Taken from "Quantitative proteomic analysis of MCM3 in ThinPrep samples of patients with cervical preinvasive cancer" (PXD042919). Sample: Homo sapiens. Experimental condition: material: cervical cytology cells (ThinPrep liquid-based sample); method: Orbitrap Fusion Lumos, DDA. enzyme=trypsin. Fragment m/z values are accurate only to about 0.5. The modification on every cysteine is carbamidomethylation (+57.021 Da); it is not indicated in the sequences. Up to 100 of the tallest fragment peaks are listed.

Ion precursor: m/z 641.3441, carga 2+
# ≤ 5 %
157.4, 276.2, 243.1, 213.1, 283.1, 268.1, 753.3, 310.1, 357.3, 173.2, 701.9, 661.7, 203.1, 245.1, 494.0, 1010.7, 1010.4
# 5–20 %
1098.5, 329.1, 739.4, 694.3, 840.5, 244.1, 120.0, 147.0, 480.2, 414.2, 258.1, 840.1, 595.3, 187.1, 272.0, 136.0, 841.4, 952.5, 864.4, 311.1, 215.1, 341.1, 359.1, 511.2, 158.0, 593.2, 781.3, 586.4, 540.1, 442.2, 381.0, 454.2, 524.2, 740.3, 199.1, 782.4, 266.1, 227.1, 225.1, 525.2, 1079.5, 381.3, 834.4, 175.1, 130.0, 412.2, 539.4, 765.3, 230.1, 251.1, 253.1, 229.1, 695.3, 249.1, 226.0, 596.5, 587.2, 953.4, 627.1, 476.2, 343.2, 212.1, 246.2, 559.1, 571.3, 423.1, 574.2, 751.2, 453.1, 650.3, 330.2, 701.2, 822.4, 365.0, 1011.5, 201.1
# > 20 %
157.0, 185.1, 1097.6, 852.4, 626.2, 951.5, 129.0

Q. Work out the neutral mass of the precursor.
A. The value is 1280.674 Da, the product of (m/z − 1.00728) and 2.

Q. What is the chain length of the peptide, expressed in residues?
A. 14 residues in total.

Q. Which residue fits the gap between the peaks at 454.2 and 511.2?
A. The gap comes to 57.0. The residue that fits is glycine (G), residue mass 57.0.

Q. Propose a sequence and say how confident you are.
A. AISGLTIDGHAVGA
Reliability: confident
Could also be: none

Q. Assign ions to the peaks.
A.
m/z 129.0: y2-H2O+
m/z 147.0: y2+
m/z 157.0: a2+
m/z 185.1: b2+
m/z 244.1: a3+
m/z 246.2: y3+
m/z 272.0: b3+
m/z 311.1: b4-H2O+
m/z 329.1: b4+
m/z 414.2: a5+
m/z 442.2: b5+
m/z 454.2: y5+
m/z 511.2: y6+
m/z 626.2: y7+
m/z 627.1: y7+ isotope
m/z 739.4: y8+
m/z 740.3: y8+ isotope
m/z 753.3: b8-H2O+
m/z 822.4: y9-H2O+
m/z 840.5: y9+
m/z 841.4: y9+ isotope
m/z 1079.5: y12-H2O+
m/z 1097.6: y12+
m/z 1098.5: y12+ isotope

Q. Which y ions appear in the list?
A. y2, y3, y5, y6, y7, y8, y9 and y12.